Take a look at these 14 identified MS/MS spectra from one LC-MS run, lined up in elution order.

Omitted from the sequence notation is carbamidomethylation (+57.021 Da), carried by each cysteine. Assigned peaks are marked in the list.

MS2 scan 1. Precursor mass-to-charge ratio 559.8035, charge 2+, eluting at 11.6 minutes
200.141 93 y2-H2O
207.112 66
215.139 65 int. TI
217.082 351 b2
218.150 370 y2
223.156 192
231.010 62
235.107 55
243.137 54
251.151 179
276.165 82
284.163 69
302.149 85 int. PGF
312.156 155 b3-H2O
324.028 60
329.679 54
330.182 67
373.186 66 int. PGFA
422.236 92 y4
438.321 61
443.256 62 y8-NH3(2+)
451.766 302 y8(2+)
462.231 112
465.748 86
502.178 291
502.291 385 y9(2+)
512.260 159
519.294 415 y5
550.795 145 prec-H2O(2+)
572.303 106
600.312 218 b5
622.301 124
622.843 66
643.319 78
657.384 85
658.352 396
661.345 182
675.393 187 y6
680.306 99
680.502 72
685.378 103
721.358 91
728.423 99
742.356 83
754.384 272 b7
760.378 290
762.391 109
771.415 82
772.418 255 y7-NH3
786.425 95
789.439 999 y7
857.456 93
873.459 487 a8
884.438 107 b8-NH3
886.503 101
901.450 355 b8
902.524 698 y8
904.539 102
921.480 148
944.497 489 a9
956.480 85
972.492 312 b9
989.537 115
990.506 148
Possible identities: {"DTINRPGFAK": 0.99}
Formula: C49H79N15O15 | Calculated monoisotopic mass: 1117.5880 Da | Matched intensity: 60%

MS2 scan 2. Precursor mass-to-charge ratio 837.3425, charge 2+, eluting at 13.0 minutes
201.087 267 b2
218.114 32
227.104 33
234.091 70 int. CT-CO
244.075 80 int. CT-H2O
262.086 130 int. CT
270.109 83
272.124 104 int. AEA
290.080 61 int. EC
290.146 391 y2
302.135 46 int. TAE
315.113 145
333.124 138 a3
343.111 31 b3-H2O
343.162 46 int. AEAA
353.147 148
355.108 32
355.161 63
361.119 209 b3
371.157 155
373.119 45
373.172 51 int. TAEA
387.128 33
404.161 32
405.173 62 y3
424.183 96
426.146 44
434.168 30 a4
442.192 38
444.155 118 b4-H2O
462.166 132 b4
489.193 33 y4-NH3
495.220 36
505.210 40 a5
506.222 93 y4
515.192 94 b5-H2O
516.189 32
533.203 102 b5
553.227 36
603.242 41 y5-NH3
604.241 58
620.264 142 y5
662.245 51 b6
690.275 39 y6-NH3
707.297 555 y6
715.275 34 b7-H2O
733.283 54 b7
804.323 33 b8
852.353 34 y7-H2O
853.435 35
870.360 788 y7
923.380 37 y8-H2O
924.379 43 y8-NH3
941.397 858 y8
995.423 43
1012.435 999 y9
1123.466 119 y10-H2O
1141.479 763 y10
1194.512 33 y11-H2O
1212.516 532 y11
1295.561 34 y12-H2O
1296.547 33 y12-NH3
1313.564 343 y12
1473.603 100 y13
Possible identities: {"AECTAEAAYSNTDDR": 0.99}
Formula: C65H100N20O30S | Calculated monoisotopic mass: 1672.6635 Da | Matched intensity: 87% | Protein match: Malic enzyme (LOC113518815, A0A6J1WUN0) | Protein's organism: Galleria mellonella

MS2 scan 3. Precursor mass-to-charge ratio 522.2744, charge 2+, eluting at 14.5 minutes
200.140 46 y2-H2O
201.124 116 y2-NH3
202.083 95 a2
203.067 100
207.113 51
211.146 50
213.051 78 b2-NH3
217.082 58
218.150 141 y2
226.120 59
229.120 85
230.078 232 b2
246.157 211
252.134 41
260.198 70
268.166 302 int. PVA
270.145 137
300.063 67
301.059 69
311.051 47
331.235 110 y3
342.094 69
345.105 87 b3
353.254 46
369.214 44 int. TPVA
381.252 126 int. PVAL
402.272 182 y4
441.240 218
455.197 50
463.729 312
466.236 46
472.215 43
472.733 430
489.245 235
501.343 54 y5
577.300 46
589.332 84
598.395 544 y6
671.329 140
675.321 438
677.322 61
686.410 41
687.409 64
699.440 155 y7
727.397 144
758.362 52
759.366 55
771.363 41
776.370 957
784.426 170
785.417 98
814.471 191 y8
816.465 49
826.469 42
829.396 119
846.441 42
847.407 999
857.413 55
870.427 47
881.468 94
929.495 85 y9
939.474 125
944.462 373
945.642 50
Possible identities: {"NDDTPVALAK": 0.99}
Formula: C44H74N12O17 | Calculated monoisotopic mass: 1042.5295 Da | Matched intensity: 27% | Protein match: Protein disulfide-isomerase (LOC113518110, A0A6J1WSZ9) | Protein's organism: Galleria mellonella

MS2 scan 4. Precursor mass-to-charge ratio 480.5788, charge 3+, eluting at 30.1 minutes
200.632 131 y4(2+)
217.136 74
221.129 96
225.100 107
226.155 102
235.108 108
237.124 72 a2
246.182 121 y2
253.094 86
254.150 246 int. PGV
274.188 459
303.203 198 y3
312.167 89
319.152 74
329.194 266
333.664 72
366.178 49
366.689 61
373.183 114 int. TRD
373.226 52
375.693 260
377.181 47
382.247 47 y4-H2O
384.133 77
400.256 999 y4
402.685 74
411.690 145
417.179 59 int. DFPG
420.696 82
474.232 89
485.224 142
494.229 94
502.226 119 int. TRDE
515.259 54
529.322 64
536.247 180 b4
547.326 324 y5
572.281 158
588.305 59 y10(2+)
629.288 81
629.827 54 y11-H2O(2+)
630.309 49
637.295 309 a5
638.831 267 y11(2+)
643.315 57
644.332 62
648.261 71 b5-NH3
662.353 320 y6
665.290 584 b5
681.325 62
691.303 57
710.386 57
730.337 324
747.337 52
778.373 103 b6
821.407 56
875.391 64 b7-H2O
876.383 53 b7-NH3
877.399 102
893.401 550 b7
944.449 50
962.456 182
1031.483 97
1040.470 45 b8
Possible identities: {"YTRDELDFPGVK": 0.99}
Formula: C65H98N16O21 | Calculated monoisotopic mass: 1438.7092 Da | Matched intensity: 54% | Protein match: Basic juvenile hormone-suppressible protein 1 (LOC113509921, A0A6J1WF64) | Protein's organism: Galleria mellonella

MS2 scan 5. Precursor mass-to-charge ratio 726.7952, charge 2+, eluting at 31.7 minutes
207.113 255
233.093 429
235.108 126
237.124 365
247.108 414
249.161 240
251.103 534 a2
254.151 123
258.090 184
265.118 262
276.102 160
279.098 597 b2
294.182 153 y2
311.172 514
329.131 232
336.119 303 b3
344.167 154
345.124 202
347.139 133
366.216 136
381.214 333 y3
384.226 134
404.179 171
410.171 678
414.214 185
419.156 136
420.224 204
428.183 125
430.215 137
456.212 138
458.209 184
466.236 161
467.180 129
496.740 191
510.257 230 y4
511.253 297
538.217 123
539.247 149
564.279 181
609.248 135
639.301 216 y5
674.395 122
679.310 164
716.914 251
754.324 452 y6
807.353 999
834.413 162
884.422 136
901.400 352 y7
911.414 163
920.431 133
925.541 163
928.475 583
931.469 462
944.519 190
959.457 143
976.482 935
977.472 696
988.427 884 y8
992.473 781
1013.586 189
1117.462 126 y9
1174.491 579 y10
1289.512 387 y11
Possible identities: {"YDGESFDEESFK": 0.99}
Formula: C64H85N13O26 | Calculated monoisotopic mass: 1451.5729 Da | Matched intensity: 27% | Protein match: Protein disulfide-isomerase (LOC113521201, A0A6J1X7G6) | Protein's organism: Galleria mellonella

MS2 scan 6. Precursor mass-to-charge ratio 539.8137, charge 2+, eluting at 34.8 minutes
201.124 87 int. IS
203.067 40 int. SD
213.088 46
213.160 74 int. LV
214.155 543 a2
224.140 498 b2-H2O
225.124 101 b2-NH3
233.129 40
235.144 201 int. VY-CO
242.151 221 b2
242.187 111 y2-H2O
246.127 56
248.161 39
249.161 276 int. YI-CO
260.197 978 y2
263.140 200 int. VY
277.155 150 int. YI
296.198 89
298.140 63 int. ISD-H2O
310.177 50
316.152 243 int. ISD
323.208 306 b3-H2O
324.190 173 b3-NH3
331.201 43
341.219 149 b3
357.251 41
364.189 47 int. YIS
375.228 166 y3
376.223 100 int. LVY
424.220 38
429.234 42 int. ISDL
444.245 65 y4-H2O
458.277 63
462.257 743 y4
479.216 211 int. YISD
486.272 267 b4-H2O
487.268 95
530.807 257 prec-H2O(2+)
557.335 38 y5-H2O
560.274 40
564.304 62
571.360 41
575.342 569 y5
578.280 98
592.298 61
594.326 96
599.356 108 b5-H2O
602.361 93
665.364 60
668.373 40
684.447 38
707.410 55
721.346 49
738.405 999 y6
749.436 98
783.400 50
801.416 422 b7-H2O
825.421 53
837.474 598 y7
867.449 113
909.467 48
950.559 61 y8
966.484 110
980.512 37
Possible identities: {"QLVYISDLK": 0.99}
Formula: C50H83N11O15 | Calculated monoisotopic mass: 1077.6070 Da | Matched intensity: 83% | Protein match: L-dopachrome tautomerase yellow-f2-like (LOC113514800, A0ABM3M9L1) | Protein's organism: Galleria mellonella

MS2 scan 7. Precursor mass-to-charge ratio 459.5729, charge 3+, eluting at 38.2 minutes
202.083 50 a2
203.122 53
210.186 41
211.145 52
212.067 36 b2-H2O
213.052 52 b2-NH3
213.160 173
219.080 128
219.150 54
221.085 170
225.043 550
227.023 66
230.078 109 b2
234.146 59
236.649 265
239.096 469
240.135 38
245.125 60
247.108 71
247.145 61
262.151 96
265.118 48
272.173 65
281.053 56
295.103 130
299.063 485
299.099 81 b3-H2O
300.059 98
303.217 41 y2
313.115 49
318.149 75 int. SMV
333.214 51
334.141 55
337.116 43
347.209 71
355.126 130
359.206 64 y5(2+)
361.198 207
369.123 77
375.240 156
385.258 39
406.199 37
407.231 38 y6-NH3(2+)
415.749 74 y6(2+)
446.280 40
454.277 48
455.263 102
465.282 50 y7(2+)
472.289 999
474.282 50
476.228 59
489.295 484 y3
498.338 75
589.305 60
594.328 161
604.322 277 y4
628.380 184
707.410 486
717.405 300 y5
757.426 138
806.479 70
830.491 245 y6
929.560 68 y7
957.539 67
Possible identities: {"DNSMVIIDWRK": 0.99}
Formula: C60H97N17O18S | Calculated monoisotopic mass: 1375.6918 Da | Matched intensity: 23% | Protein match: Basic juvenile hormone-suppressible protein 1 (LOC113509921, A0A6J1WF64) | Protein's organism: Galleria mellonella
Likely interfering peptide: IVLGGFVSK, charge 2, m/z 460.29; its peaks: b2 at 213.16, y2 at 234.15, y3 at 333.21, y6 at 594.33, y7 at 707.41, y8 at 806.48

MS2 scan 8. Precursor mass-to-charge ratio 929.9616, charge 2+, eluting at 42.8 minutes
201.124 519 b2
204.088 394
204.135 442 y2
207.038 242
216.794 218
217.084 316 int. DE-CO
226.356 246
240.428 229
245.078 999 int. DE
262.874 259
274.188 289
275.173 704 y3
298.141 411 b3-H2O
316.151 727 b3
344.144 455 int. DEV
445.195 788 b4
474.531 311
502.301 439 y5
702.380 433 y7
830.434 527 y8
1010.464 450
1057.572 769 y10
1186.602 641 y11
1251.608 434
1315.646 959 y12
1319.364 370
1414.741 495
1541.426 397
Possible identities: {"SLDEVEENLQAENLAGK": 0.99}
Formula: C77H127N21O32 | Calculated monoisotopic mass: 1857.8956 Da | Matched intensity: 68% | Protein match: Laminin subunit gamma-1 (LOC113514176, A0A6J3C6G3) | Protein's organism: Galleria mellonella

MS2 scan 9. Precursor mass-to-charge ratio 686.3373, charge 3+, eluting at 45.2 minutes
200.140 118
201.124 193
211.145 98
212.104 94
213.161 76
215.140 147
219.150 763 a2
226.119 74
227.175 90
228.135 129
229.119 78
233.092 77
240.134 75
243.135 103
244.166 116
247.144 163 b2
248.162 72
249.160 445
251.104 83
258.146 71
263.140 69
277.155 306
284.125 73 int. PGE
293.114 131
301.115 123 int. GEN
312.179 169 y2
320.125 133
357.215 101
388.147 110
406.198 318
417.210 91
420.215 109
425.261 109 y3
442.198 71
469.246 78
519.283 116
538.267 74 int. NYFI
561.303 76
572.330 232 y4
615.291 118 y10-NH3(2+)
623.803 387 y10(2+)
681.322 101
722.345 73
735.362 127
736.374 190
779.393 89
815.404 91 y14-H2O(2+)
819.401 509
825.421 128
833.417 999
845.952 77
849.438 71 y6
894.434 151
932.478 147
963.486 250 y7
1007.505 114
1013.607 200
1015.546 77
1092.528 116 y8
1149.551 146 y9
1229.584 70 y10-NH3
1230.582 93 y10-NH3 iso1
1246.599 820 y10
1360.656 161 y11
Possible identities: {"FVYSSLNPGENNYFIHR": 0.99}
Formula: C95H133N25O27 | Calculated monoisotopic mass: 2055.9803 Da | Matched intensity: 37% | Protein match: L-dopachrome tautomerase yellow-f2-like (LOC113514800, A0ABM3M9L1) | Protein's organism: Galleria mellonella

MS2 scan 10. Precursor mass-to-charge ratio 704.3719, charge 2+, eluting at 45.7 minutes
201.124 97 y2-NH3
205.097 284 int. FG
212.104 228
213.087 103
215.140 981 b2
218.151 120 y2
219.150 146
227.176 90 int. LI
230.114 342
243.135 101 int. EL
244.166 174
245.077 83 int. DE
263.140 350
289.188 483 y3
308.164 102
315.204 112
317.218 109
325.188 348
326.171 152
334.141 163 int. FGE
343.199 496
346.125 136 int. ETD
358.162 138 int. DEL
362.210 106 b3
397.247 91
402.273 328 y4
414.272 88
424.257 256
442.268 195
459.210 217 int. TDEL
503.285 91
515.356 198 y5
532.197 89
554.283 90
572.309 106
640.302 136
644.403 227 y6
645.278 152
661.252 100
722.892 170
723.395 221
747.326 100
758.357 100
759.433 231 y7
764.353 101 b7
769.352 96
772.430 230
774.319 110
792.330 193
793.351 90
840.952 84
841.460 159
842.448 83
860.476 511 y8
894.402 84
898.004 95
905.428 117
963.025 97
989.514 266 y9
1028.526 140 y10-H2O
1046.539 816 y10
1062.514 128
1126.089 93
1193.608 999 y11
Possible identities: {"TIFGETDELIAAK": 0.99}
Formula: C63H102N14O22 | Calculated monoisotopic mass: 1406.7293 Da | Matched intensity: 52% | Protein match: Triosephosphate isomerase (LOC113521080, A0A6J1X7A5) | Protein's organism: Galleria mellonella

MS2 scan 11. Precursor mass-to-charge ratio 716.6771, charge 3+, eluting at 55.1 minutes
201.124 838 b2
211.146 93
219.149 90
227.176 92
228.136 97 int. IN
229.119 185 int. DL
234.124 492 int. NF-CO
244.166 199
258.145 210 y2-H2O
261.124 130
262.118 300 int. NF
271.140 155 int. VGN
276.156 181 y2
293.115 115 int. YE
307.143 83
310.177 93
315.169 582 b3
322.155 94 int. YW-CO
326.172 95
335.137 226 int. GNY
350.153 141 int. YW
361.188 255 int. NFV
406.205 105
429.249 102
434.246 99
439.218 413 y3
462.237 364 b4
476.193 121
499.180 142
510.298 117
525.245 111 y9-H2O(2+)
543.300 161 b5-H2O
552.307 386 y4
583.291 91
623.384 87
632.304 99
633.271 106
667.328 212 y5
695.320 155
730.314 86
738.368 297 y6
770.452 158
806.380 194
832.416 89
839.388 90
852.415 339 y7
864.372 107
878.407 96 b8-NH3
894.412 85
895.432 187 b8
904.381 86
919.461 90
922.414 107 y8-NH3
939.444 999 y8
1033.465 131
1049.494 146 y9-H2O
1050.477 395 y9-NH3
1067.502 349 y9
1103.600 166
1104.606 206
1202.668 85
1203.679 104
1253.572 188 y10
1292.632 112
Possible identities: {"SINFVGNYWQSNADLYEK": 0.99}
Formula: C98H138N24O31 | Calculated monoisotopic mass: 2146.9960 Da | Matched intensity: 69% | Protein match: Arylphorin (LOC113516268, Q24995) | Protein's organism: Galleria mellonella

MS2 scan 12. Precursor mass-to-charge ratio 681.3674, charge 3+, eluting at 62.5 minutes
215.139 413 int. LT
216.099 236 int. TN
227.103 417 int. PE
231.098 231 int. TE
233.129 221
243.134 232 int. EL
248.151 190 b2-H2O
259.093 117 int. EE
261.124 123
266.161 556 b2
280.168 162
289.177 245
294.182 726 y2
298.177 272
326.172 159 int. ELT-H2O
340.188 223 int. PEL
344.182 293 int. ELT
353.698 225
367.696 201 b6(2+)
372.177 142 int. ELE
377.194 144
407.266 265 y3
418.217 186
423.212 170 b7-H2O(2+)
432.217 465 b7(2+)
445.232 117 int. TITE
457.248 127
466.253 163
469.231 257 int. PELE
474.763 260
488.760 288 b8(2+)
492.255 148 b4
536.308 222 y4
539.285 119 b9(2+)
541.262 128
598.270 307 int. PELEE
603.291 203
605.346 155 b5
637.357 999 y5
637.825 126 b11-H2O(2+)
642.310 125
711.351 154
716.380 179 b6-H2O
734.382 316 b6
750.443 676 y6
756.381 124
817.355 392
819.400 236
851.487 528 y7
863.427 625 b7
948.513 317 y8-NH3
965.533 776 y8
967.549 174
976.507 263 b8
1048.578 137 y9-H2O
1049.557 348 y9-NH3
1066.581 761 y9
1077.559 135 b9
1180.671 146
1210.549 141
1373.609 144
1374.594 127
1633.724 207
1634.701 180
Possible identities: {"HKPELEELTNTITEIFK": 0.99}
Formula: C92H148N22O30 | Calculated monoisotopic mass: 2041.0732 Da | Matched intensity: 74%

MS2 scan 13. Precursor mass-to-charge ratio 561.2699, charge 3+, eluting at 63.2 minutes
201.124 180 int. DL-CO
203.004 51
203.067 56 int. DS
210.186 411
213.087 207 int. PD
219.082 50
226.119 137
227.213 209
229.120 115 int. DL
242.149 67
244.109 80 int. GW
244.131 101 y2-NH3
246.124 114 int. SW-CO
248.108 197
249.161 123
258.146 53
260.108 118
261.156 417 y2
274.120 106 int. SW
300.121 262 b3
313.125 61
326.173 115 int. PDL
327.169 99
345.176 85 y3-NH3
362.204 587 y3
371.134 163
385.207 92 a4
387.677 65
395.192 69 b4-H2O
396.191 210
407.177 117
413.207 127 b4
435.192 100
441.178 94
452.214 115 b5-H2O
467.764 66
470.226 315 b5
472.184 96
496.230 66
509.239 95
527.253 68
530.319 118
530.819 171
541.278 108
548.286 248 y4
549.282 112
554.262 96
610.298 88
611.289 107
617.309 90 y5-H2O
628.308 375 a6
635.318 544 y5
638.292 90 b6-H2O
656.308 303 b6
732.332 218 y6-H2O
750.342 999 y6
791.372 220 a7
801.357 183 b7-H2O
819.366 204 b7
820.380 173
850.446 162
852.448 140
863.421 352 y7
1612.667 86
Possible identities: {"SPDLGWYLDSWTNK": 0.99}
Formula: C78H108N18O24 | Calculated monoisotopic mass: 1680.7784 Da | Matched intensity: 63% | Protein match: Uncharacterized protein LOC113510482 (LOC113510482, A0A6J1WG68) | Protein's organism: Galleria mellonella

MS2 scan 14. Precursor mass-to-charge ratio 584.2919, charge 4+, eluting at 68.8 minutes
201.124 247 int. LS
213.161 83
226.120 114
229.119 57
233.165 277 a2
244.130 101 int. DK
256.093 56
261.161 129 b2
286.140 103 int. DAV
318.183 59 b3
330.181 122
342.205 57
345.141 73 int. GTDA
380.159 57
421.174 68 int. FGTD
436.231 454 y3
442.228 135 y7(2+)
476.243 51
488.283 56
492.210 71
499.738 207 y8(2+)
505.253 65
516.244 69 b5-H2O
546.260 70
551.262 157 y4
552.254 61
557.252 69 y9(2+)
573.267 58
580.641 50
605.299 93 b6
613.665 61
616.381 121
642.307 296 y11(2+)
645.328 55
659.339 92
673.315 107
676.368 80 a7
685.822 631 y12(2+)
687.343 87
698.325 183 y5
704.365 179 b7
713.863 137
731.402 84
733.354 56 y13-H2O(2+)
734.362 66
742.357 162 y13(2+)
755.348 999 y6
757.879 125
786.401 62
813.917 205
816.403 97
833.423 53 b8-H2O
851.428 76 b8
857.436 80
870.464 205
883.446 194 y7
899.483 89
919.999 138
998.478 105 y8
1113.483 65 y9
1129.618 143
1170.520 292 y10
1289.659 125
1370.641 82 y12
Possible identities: {"LFGTDAVFLSLGDDKGFDFNR": 0.99}
Formula: C107H156N26O33 | Calculated monoisotopic mass: 2333.1328 Da | Matched intensity: 65% | Protein match: Apolipophorin isoform X1 (LOC113521068, A0A6J1X726) | Protein's organism: Galleria mellonella

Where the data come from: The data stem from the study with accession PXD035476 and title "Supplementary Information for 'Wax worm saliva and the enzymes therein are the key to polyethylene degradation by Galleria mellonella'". The biological source of the sample is Galleria mellonella. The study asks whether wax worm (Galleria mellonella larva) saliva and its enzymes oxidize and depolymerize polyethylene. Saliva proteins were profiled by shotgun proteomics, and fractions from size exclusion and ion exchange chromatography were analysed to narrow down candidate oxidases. Sample details: material: saliva; time: larva; medium: beeswax. Proteins were cut into peptides with trypsin. The measurements were made on Q Exactive HF.